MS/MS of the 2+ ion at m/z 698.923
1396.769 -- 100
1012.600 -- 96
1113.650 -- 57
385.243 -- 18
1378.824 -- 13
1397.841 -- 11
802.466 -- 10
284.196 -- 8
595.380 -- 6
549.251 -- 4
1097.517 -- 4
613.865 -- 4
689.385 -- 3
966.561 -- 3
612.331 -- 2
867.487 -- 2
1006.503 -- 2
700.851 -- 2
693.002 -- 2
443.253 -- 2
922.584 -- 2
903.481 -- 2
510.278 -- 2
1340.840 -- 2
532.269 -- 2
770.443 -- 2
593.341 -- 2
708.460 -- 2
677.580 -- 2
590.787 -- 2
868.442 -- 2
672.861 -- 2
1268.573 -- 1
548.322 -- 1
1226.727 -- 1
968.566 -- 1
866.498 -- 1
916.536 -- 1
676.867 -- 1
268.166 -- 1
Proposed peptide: GLITPIIK[+86.0368]DAAAK
Probability: 55%
Other contenders: GLITPIIKDAAAK[+86.0368] [35%]
Source protein: Pyruvate dehydrogenase protein X component, mitochondrial (Pdhx, Q8BKZ9)
Organism: Mus musculus
Observed mass: 1395.831 Da
Ions assigned under the best match: b3 284.196, b4 385.243, y10-H2O++ 548.322, b6 595.380, y11++ 613.865, y6 689.385, b7 708.460, y7 802.466, b8 922.584, y9 1012.600, y10 1113.650, y11 1226.727

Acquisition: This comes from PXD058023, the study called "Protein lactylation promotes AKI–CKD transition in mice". The biological source of the sample is Mus musculus. The sample: material: kidney. Peptides were generated by digestion with trypsin. The spectra were recorded on timsTOF Pro. Fragments with a clear isotope pattern were recalculated as singly charged ions.